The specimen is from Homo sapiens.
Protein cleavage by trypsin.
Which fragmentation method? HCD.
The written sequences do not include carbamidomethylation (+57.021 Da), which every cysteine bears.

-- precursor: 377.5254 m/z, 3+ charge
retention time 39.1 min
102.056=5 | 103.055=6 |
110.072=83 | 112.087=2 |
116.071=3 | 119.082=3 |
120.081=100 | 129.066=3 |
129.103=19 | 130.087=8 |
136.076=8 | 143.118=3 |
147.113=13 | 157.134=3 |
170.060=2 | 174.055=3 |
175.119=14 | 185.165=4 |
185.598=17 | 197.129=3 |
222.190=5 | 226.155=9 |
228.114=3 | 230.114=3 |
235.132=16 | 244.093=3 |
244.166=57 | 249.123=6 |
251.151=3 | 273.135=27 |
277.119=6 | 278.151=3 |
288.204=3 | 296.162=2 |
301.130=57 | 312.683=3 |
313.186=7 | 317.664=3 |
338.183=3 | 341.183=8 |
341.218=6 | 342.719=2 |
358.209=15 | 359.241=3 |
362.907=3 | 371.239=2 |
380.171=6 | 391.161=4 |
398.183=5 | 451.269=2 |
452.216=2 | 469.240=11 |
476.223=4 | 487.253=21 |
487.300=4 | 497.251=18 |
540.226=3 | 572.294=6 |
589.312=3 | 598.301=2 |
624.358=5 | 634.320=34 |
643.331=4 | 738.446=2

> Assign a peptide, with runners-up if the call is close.
HYPVFENPK (prob. 0.99)

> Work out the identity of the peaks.
immonium E 102.06
immonium H 110.07
immonium F 120.08
y1-H2O 129.10
y1-NH3 130.09
immonium Y 136.08
y1 147.11
int. PV 197.13
y2-H2O 226.16
int. EN 244.09
y2 244.17
int. FE-CO 249.12
a2 273.14
int. FE 277.12
b2 301.13
y5++ 317.66
y3-NH3 341.18
y3 358.21
b3-H2O 380.17
int. FEN 391.16
b3 398.18
y4-H2O 469.24
y4 487.25
b4 497.25
y5 634.32